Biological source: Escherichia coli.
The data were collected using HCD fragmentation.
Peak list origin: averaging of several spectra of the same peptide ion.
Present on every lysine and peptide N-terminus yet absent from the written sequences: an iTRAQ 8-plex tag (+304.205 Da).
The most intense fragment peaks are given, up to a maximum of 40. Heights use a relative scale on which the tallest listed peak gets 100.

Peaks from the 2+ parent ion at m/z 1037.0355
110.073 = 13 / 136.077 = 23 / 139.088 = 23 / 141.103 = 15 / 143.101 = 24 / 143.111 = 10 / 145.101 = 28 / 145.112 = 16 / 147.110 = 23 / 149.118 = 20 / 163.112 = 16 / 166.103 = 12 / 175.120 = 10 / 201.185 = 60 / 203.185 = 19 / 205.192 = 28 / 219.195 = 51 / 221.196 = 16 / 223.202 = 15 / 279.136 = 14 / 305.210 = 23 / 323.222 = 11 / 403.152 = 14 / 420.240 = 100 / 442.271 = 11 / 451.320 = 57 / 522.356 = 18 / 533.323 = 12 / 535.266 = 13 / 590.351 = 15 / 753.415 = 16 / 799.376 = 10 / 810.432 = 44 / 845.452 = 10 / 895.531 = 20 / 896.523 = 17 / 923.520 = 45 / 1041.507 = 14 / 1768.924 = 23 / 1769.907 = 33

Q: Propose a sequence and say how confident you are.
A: N(+0.98)DTYLEYEAFAK, probability 0.99

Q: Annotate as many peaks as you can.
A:
mz,ion
136.077,imm Y
305.210,whole tag
420.240,b_1
451.320,y_1
522.356,y_2
535.266,b_2
799.376,b_4
1041.507,b_6

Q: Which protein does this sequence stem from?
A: Nucleoside-specific channel-forming protein Tsx (tsx, P0A927), residues 55 to 66.

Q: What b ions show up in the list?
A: b1, b2, b4 and b6.